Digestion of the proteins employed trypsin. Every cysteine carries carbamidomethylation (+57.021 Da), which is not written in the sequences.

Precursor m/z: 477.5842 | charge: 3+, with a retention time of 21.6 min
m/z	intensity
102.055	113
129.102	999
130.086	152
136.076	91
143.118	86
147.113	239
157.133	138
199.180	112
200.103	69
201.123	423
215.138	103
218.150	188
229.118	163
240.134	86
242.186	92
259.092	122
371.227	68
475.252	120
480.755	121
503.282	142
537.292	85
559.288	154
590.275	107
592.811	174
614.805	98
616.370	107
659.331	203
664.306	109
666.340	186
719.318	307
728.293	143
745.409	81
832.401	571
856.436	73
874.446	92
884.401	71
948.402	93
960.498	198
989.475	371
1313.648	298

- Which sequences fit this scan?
  VEELKLEDQEAK (prob. 99%)

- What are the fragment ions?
  y1 (147.11), y2 (218.15), y4 (475.25), y5 (590.28), y6 (719.32), y7 (832.40), y8 (960.50), y8++ (480.76), y9++ (537.29), y11++ (666.34), b2 (229.12), y1-H2O (129.10), y1-NH3 (130.09), y10-H2O++ (592.81), y11-H2O (1313.65), a2 (201.12), int. LK (242.19), int. EE (259.09), int. ELK (371.23), immonium E (102.06)

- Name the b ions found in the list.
  b2.

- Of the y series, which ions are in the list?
  y1, y2, y4, y5, y6, y7, y8, y9 and y11.